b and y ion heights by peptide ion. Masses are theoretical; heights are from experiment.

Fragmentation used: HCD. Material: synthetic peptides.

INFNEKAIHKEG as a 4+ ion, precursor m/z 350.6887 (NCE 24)
205.0819: I = 8 (y2)
228.1343: I = 11 (b2)
235.6215: I = 11 (y4++)
327.6821: I = 9 (y6++)
333.1768: I = 23 (y3)
391.5401: I = 46 (y10+++)
391.7296: I = 14 (y7++)
429.5544: I = 53 (y11+++)
456.2509: I = 28 (y8++)
470.2358: I = 41 (y4)
513.2723: I = 100 (y9++)
583.3198: I = 8 (y5)
586.8066: I = 61 (y10++)
654.3569: I = 15 (y6)

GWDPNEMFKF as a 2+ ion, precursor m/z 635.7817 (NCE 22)
166.0863: I = 100 (y1)
244.1080: I = 46 (b2)
294.1812: I = 26 (y2)
359.1350: I = 42 (b3)
456.7178: I = 14 (y7++)
514.2313: I = 12 (y8++)
912.4284: I = 87 (y7)
977.3822: I = 14 (b8)
1027.4553: I = 69 (y8)

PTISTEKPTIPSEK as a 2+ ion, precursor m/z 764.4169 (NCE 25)
147.1128: I = 8 (y1)
199.1077: I = 13 (b2)
276.1554: I = 6 (y2)
312.1918: I = 9 (b3)
363.1874: I = 5 (y3)
399.2238: I = 9 (b4)
460.2402: I = 100 (y4)
608.8246: I = 6 (y11++)
629.3141: I = 18 (b6)
665.3666: I = 36 (y12++)
715.8905: I = 20 (y13++)
757.4091: I = 24 (b7)
771.4247: I = 45 (y7)
899.5197: I = 18 (y8)
1028.5623: I = 9 (y9)
1068.5935: I = 68 (b10)
1129.6100: I = 18 (y10)
1216.6420: I = 21 (y11)
1329.7261: I = 10 (y12)
1381.7209: I = 5 (b13)

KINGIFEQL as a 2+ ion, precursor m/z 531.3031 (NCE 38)
132.1019: I = 100 (y1)
242.1863: I = 7 (b2)
260.1605: I = 14 (y2)
356.2292: I = 12 (b3)
413.2507: I = 17 (b4)
526.3348: I = 99 (b5)
673.4032: I = 63 (b6)
802.4457: I = 32 (b7)
930.5043: I = 6 (b8)

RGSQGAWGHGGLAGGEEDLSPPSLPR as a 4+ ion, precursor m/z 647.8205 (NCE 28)
175.1190: I = 2 (y1)
272.1717: I = 5 (y2)
285.1739: I = 7 (y5++)
333.7003: I = 86 (y6++)
377.2163: I = 10 (y7++)
469.2230: I = 2 (b9++)
472.2878: I = 4 (y4)
493.5676: I = 2 (b16+++)
497.7337: I = 1 (b10++)
526.2444: I = 4 (b11++)
557.2791: I = 3 (b6)
569.3406: I = 29 (y5)
574.9241: I = 1 (b18+++)
582.7865: I = 10 (b12++)
618.3051: I = 26 (b13++)
641.6295: I = 18 (b20+++)
646.8158: I = 12 (b14++)
648.8251: I = 20 (y12++)
666.3933: I = 93 (y6)
675.3265: I = 14 (b15++)
739.8478: I = 36 (b16++)
743.3583: I = 3 (b7)
753.4254: I = 37 (y7)
800.3798: I = 2 (b8)
804.3691: I = 16 (b17++)
861.8826: I = 100 (b18++)
866.5094: I = 2 (y8)
918.4246: I = 14 (b19++)
937.4387: I = 4 (b9)
961.9406: I = 16 (b20++)
981.5364: I = 2 (y9)

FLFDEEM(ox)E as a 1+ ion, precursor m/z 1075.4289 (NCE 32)
148.0604: I = 11 (y1)
261.1598: I = 95 (b2)
295.0958: I = 100 (y2)
408.2282: I = 9 (b3)
424.1384: I = 20 (y3)
523.2551: I = 29 (b4)
553.1810: I = 4 (y4)
652.2977: I = 11 (b5)
781.3403: I = 10 (b6)
815.2764: I = 6 (y6)
928.3604: I = 2 (y7)
928.3757: I = 2 (b7)